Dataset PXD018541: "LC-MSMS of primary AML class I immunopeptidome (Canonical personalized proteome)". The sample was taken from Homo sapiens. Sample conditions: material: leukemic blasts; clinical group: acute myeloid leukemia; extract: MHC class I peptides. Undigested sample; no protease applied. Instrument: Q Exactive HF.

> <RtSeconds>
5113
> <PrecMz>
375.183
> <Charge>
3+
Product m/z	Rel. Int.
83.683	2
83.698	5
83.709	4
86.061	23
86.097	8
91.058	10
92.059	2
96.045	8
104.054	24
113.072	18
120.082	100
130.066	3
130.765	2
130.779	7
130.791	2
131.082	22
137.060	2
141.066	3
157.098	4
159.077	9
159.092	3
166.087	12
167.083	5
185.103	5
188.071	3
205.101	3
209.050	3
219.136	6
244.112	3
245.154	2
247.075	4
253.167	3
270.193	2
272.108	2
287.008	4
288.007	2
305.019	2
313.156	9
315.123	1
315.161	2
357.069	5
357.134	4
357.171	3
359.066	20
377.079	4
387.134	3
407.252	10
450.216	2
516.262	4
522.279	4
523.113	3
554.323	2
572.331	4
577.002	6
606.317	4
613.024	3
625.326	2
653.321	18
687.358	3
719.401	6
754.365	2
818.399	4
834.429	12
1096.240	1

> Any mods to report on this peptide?
The answer is no.

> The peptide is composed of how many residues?
Its length is 9 residues.

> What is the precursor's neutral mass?
Mass (neutral) 1122.527 Da, computed as (m/z − 1.00728) × 3.

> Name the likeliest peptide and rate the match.
GTMDIRHFF
Match confidence: very strong

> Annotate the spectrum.
86.097 immonium L/I | 104.054 immonium M | 120.082 immonium F | 131.082 a(2) | 141.066 b(2)-H2O | 159.077 b(2) | 166.087 y(1) | 247.075 internal MD | 270.193 internal IR | 272.108 b(3)-H2O | 313.156 y(2) | 387.134 b(4)-H2O | 407.252 internal IRH | 450.216 y(3) | 516.262 internal MDIR | 522.279 internal DIRH | 554.323 internal IRHF | 606.317 y(4) | 719.401 y(5) | 834.429 y(6)

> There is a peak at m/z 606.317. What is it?
m/z 606.317: y(4), the last 4 residues (RHFF), charge 1+.

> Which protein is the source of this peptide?
RNA-binding protein 12 (RBM12, Q9NTZ6), residues 15 to 23.

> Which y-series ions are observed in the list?
y1, y2, y3, y4, y5 and y6.